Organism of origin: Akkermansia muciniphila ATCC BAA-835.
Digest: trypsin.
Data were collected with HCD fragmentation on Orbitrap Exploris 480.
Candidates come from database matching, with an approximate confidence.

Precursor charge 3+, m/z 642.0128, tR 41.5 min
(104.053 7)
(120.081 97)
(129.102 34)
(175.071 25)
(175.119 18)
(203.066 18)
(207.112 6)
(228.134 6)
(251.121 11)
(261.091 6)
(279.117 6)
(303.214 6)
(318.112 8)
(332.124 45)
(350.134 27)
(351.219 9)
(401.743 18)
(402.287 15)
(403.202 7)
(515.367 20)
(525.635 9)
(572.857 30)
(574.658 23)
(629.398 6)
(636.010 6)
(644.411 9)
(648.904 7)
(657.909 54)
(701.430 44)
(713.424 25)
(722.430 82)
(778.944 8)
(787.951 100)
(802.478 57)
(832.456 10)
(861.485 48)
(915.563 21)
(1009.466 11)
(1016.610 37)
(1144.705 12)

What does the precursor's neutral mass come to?
Neutral mass: 1923.017 Da; formula: (m/z − 1.00728) × 3.

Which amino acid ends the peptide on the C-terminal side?
Arginine, R.

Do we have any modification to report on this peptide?
None to report.

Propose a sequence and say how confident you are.
DSFMEGIKTLTGEIVKR - 0.99

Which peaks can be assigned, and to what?
175.119 [y1]; 303.214 [y2]; 402.287 [y3]; 515.367 [y4]; 644.411 [y5]; 701.430 [y6]; 351.219 [y6++]; 802.478 [y7]; 401.743 [y7++]; 915.563 [y8]; 1016.610 [y9]; 1144.705 [y10]; 572.857 [y10++]; 629.398 [y11++]; 657.909 [y12++]; 722.430 [y13++]; 787.951 [y14++]; 525.635 [y14+++]; 861.485 [y15++]; 574.658 [y15+++]; 203.066 [b2]; 350.134 [b3]; 1009.466 [b9]; 648.904 [y12-H2O++]; 713.424 [y13-H2O++]; 778.944 [y14-H2O++]; 332.124 [b3-H2O]; 175.071 [a2]; 636.010 [p-H2O+++]; 251.121 [internal FM-CO]; 261.091 [internal ME]; 279.117 [internal FM]; 318.112 [internal MEG]; 104.053 [imm(M)]; 120.081 [imm(F)]